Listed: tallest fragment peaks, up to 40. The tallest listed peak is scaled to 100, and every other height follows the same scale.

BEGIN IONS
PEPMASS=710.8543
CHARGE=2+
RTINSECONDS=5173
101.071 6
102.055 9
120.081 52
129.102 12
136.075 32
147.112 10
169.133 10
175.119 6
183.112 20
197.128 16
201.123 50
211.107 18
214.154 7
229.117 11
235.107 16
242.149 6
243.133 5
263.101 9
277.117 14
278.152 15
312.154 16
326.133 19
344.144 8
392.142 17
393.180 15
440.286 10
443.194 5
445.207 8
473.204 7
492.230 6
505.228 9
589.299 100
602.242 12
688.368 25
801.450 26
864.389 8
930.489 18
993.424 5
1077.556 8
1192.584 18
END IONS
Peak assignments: 147.112 y1 +K; 278.152 y2 +M; 393.180 y3 +D; 589.299 y5 +PV; 688.368 y6 +V; 801.450 y7 +L; 930.489 y8 +E; 1077.556 y9 +F; 1192.584 y10 +D; 229.117 b2 +EV; 344.144 b3 +D; 129.102 y1-18; 211.107 b2-18; 326.133 b3-18; 473.204 b4-18; 602.242 b5-18; 102.055 a1; 201.123 a2; 169.133 internal-VP-28; 197.128 internal-VP; 235.107 internal-DF-28; 243.133 internal-EL; 263.101 internal-DF; 277.117 internal-FE; 312.154 internal-PVD; 392.142 internal-DFE; 443.194 internal-PVDM; 505.228 internal-DFEL; 120.081 immonium F
Best match: EVDFELVPVDMK 99%
Explained intensity: 83% | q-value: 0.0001 | Neutral mass: 1419.694 Da | Order not fixed by the main ion series: E1-V2, P8-V9

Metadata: organism=Marchantia polymorpha. Experimental condition: run type: fraction series; material: thallus with rhizoids; pooled conditions: Tak-1, Tak-2, Mpfer-1, Mpmri-1; extract: strong cation exchange fractionation; fraction: SCX fraction 7. Protease for the digest: trypsin. Setup: Q Exactive Plus, HCD.